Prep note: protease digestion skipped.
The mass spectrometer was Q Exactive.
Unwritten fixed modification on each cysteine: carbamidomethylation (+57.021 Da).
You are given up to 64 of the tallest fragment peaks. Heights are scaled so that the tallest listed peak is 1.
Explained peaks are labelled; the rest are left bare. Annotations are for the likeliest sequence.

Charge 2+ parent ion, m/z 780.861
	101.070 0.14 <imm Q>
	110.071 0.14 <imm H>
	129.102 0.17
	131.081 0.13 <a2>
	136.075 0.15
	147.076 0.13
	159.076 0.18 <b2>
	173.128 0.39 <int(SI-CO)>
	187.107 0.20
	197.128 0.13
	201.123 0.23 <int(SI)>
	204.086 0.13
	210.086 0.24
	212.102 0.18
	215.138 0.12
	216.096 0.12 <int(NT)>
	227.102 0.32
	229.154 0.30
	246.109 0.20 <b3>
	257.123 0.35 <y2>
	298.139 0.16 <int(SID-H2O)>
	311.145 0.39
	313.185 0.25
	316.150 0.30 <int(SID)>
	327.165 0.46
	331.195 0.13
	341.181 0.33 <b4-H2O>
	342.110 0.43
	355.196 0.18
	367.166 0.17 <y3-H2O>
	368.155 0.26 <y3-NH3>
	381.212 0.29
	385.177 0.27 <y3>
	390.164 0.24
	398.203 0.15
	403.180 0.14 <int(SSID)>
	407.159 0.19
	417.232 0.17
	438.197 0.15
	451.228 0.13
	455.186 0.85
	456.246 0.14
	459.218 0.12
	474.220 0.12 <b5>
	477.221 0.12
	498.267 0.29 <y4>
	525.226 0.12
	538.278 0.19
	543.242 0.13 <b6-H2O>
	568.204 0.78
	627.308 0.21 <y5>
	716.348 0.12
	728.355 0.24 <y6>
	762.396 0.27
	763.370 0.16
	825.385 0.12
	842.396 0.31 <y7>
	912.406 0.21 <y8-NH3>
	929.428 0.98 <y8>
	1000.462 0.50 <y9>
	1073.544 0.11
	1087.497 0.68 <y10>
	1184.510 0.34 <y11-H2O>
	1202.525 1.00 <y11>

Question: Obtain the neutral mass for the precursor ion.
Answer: 1559.707 Da, found by subtracting 1.00728 from the m/z and multiplying the difference by 2.

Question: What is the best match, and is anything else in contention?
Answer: ASSIDSASNTELQTH
Conf.: very high

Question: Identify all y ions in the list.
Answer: y2, y3, y4, y5, y6, y7, y8, y9, y10 and y11.

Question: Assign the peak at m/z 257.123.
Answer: mz=257.123; ion=y2; description=the last 2 residues (TH), charge 1+

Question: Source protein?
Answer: Lipopolysaccharide-responsive and beige-like anchor protein (Lrba, Q9ESE1), residues 998 to 1012.

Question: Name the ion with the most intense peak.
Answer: Peak at m/z 1202.525, assigned y11: the last 11 residues (DSASNTELQTH), charge 1+.